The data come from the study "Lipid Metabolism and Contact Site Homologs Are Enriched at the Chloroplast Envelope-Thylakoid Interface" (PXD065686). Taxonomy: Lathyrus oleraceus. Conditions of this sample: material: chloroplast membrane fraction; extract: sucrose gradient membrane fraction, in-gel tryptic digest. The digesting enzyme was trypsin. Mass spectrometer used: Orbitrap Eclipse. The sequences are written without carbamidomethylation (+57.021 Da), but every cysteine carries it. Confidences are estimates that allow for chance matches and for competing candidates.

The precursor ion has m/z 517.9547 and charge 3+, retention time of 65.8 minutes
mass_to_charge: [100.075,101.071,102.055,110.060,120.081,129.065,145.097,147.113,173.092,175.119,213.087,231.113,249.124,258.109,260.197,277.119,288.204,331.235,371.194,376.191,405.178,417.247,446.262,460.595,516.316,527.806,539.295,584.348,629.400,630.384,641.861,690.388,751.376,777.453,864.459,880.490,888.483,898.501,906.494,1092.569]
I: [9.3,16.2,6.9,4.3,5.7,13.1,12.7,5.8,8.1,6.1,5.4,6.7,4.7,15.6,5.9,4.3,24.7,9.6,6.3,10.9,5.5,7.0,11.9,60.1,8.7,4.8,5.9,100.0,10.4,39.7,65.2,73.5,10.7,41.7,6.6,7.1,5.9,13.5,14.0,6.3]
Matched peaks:
m/z 584.348: y10++
m/z 690.388: y12++
m/z 641.861: y11++
m/z 460.595: y12+++
m/z 288.204: y2
m/z 898.501: y8
m/z 145.097: a2
m/z 629.400: y5
m/z 516.316: y4
m/z 173.092: b2
m/z 880.490: y8-H2O
m/z 417.247: y3
m/z 102.055: E immonium
m/z 175.119: y1
m/z 213.087: int PD
m/z 527.806: y9++
Best match: ATPDIRPGDIVEIR, probability 0.99
Theoretical neutral mass: 1550.8417 Da | Precursor error: +0.4 ppm | Share of listed intensity explained: 61% | Bonds covered: 10 of 13 | Observed mass: 1550.842 Da